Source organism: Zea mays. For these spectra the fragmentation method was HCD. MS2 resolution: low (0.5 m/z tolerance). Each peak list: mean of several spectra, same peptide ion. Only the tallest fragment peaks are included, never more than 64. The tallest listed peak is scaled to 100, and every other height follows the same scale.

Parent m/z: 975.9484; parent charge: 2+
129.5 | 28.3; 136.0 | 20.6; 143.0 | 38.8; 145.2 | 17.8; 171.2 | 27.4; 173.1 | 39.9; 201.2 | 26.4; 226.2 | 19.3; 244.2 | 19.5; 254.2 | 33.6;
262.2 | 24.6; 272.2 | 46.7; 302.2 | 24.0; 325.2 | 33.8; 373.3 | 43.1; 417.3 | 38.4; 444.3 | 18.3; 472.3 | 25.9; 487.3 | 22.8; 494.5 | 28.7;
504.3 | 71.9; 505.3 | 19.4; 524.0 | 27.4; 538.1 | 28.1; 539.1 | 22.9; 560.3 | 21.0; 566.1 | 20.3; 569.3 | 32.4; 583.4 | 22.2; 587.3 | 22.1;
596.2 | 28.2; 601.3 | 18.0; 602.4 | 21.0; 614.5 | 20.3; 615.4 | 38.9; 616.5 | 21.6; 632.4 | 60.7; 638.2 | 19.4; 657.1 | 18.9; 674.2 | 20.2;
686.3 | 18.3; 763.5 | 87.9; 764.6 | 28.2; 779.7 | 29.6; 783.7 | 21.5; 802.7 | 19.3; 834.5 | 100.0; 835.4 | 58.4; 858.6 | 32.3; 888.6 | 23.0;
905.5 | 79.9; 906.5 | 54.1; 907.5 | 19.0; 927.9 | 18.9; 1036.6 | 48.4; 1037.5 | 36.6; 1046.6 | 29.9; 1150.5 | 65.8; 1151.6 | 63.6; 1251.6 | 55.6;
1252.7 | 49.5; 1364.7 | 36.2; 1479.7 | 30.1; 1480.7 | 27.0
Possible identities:
* AVTAEDLTNMAAMQNQDK [near certain]
Mods: none; Theoretical neutral mass: 1949.8823 Da; Cleavages seen: 13 of 17
Annotation: 262.2 -> y2, 504.3 -> y4, 632.4 -> y5, 763.5 -> y6, 834.5 -> y7, 905.5 -> y8, 1036.6 -> y9, 1150.5 -> y10, 1251.6 -> y11, 1364.7 -> y12, 1479.7 -> y13, 171.2 -> b2, 272.2 -> b3, 472.3 -> b5, 587.3 -> b6, 1046.6 -> b10, 487.3 -> y4-17, 615.4 -> y5-17, 254.2 -> b3-18, 325.2 -> b4-18, 569.3 -> b6-18, 143.0 -> a2, 444.3 -> a5, 244.2 -> a3 or y2-18, 505.3 -> y4 M+1, 764.6 -> y6 M+1, 835.4 -> y7 M+1, 906.5 -> y8 M+1, 1037.5 -> y9 M+1, 1252.7 -> y11 M+1, 1480.7 -> y13 M+1